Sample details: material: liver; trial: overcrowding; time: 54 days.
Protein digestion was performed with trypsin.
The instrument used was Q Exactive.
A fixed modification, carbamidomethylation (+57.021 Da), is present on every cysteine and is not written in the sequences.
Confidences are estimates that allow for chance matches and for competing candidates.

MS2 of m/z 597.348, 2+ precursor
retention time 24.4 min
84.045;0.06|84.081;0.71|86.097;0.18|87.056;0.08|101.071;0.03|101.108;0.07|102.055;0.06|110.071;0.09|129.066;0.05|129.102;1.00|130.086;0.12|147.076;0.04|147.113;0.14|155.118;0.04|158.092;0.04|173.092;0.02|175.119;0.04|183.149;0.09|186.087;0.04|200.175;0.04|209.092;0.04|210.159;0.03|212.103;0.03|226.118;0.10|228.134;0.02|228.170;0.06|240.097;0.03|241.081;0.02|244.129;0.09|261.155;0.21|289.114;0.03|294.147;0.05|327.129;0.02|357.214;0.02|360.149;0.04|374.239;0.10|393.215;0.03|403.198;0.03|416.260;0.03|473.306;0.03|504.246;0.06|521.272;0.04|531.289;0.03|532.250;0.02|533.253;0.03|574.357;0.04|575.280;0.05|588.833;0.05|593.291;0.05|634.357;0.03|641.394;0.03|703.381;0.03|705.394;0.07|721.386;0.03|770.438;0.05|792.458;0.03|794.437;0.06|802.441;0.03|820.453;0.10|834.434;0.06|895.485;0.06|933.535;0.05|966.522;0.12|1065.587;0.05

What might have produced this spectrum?
- KVATGYTVINK [firm]

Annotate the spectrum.
imm K-NH3	84.081
imm L/I	86.097
imm N	87.056
a1	101.108
y1-H2O	129.102
y1-NH3	130.086
y1	147.113
a2	200.175
b2-H2O	210.159
b2	228.170
y2-NH3	244.129
y2	261.155
y3-NH3	357.214
y3	374.239
y4	473.306
y5	574.357
parent-NH3^2	588.833
b7-H2O	703.381
b7	721.386
a8	792.458
y7	794.437
b8-H2O	802.441
b8	820.453
y8	895.485
b9	933.535
y9	966.522
y10	1065.587
Probably mixed in: SSNAEAIQVM(+15.99)K (2+), giving b3 289.114, y2 294.147, b4 360.149, y3 393.215, y4 521.272, y5 634.357, y6 705.394, y7 834.434